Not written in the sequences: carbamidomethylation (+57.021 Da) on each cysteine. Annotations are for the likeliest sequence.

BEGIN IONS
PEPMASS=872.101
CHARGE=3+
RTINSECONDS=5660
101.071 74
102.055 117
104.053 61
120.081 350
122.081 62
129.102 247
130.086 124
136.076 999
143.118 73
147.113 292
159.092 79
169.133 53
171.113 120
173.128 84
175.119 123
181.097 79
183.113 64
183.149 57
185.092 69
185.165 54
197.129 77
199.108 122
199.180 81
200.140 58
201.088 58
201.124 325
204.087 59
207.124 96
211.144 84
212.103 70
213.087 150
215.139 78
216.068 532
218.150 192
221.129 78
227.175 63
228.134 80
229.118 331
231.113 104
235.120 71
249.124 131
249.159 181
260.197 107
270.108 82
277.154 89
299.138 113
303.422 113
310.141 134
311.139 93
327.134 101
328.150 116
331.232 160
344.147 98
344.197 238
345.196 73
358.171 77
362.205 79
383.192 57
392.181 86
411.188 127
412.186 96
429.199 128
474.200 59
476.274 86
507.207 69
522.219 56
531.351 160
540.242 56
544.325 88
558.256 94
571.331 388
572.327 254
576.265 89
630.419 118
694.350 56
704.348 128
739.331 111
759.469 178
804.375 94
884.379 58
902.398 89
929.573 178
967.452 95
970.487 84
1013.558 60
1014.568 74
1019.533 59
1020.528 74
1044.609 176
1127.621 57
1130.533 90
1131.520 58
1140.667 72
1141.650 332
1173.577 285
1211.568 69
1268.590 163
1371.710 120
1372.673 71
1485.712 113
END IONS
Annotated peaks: 147.113 [y1 +K]; 218.150 [y2 +A]; 331.232 [y3 +I]; 531.351 [y5 +SI]; 630.419 [y6 +V]; 759.469 [y7 +E]; 929.573 [y9 +GL]; 1044.609 [y10 +N(+0.98)]; 1141.650 [y11 +P]; 571.331 [y11(2+)]; 1371.710 [y13 +DD]; 229.118 [b2 +VE]; 804.375 [b7]; 967.452 [b8 +Y]; 129.102 [y1-H2O]; 130.086 [y1-NH3]; 200.140 [y2-H2O]; 970.487 [y17-H2O(2+)]; 201.124 [a2]; 270.108 [internal PN(+0.98)G]; 310.141 [internal EPT-H2O]; 328.150 [internal EPT]; 344.147 [internal IDD]; 383.192 [internal PN(+0.98)GL]; 392.181 [internal YID]; 412.186 [internal TFY]; 429.199 [internal PTET]; 474.200 [internal FYY]; 507.207 [internal YIDD]; 576.265 [internal PTETF]; 739.331 [internal PTETFY]; 102.055 [imm(E)]; 120.081 [imm(F)]; 136.076 [imm(Y)]
Best candidate: VEPTETFYYIDDPN(+0.98)GLEVSIIAK - 0.99
Modifications: deamidation on N14
Elemental formula: C120H180N24O41
Calculated monoisotopic mass: 2613.2738 Da
Share of listed intensity explained: 49%
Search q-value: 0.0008
Species: Mus musculus
Measured neutral mass: 2613.281 Da
Residues whose order the peaks leave open: V1-E2, P3-F7, Y9-I10, G15-L16, S19-I20

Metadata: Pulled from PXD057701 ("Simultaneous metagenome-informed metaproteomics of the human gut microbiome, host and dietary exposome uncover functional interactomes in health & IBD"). Organisms in this study: Homo sapiens and Mus musculus. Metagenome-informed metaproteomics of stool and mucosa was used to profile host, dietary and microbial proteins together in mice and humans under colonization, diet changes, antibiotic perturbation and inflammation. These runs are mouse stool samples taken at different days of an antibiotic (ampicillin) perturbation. The proteins had been digested by trypsin. The technique used to fragment the peptides was HCD.